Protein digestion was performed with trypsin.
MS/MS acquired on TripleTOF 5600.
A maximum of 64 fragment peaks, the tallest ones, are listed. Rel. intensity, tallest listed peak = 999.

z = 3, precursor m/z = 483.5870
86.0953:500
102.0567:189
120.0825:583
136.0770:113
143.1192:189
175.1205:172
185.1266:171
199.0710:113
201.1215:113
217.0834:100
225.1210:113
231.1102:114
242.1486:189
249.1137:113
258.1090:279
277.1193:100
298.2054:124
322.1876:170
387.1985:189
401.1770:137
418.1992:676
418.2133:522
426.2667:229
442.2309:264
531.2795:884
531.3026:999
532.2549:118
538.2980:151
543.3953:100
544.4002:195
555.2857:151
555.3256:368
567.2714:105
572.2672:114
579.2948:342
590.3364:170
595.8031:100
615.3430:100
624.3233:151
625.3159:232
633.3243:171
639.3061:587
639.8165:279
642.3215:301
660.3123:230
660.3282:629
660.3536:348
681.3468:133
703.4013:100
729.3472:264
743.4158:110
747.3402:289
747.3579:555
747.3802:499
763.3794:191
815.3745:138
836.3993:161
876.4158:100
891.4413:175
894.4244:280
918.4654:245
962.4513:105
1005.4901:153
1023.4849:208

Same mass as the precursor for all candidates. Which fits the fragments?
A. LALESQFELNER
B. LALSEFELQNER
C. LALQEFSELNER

Candidate C, LALQEFSELNER.

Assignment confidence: very high, 99%
Peaks accounted for: {"175.12": "y1", "418.20": "y3", "531.28": "y4", "660.33": "y5", "747.36": "y6", "894.42": "y7", "1023.48": "y8", "185.13": "b2", "298.21": "b3", "426.27": "b4", "918.47": "b8", "401.18": "y3-NH3", "642.32": "y5-H2O", "729.35": "y6-H2O", "876.42": "y7-H2O", "567.27": "y9-H2O++", "86.10": "immonium L/I", "120.08": "immonium F"}